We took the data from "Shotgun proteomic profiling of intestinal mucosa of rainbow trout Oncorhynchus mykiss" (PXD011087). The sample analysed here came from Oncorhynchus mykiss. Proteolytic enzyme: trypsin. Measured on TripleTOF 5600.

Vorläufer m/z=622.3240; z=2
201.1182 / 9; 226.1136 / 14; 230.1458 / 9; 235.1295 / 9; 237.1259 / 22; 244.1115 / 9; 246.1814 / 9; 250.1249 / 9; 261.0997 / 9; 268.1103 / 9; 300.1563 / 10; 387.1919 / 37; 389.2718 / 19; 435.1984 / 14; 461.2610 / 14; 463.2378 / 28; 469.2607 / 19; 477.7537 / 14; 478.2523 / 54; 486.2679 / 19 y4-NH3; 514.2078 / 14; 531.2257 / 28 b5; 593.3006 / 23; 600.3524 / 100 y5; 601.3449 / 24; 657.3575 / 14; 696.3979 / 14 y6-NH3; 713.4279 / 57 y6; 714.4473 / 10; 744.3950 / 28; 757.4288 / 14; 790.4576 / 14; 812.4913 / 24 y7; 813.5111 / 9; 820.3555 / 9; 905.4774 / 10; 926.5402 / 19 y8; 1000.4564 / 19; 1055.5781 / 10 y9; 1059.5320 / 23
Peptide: GMENVIPNLTR
Confidence in the match: almost certain, 99%
Other candidates: nothing close
Modified residues: none; Monoisotopic mass: 1242.6391 Da; Matched intensity: 34%; Backbone bonds with an ion: 5 of 10; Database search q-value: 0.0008; Order taken from the database: G1-M2, P7-R11